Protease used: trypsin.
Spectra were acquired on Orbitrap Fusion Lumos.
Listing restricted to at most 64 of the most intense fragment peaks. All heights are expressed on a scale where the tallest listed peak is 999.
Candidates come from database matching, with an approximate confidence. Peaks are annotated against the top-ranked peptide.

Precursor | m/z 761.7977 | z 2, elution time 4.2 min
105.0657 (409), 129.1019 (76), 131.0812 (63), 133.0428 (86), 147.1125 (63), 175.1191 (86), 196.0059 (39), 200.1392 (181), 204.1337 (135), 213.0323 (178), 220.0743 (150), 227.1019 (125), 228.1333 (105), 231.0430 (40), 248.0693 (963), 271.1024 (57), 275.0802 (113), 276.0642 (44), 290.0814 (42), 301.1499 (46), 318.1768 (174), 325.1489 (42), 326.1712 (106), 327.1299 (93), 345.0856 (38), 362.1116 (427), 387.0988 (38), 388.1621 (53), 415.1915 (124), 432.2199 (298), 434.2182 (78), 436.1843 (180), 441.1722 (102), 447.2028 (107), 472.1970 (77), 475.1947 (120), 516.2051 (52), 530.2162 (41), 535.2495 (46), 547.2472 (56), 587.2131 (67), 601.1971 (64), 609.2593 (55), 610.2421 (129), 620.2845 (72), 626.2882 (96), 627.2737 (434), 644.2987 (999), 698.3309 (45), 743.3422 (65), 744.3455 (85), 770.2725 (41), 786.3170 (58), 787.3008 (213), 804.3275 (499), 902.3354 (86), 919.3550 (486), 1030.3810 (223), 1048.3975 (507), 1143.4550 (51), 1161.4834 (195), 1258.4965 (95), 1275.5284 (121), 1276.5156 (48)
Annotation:
ion	m/z
y6+	644.30
b2+	248.07
y9+	1048.40
y7+	804.33
y8+	919.36
y6-NH3+	627.27
b3+	362.11
y4+	432.22
y9-H2O+	1030.38
y7-NH3+	787.30
y10+	1161.48
internal-NL-CO	200.14
y3+	318.18
a2+	220.07
y2+	204.13
y4-NH3+	415.19
y11+	1275.53
b4+	475.19
internal-C[Carbamidomethyl]N	275.08
a4+	447.20
internal-NL	228.13
internal-PDNN	441.17
y6-H2O+	626.29
y11-NH3+	1258.50
internal-PDN	327.13
immonium C(cam)	133.04
y8-NH3+	902.34
y1-H2O+	129.10
b5-NH3+	587.21
y1+	147.11
y7-H2O+	786.32
y5+	547.25
internal-C[Carbamidomethyl]NL	388.16
y3-NH3+	301.15
internal-DC[Carbamidomethyl]	276.06
y5-NH3+	530.22
b3-NH3+	345.09
Proposed sequence: SC[Carbamidomethyl]NLEDC[Carbamidomethyl]PDNNGK, confident, 99%
Error: -1.0 ppm; Intensity explained: 77%; Bond coverage: 11 of 12; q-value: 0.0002; Measured neutral mass: 1521.581 Da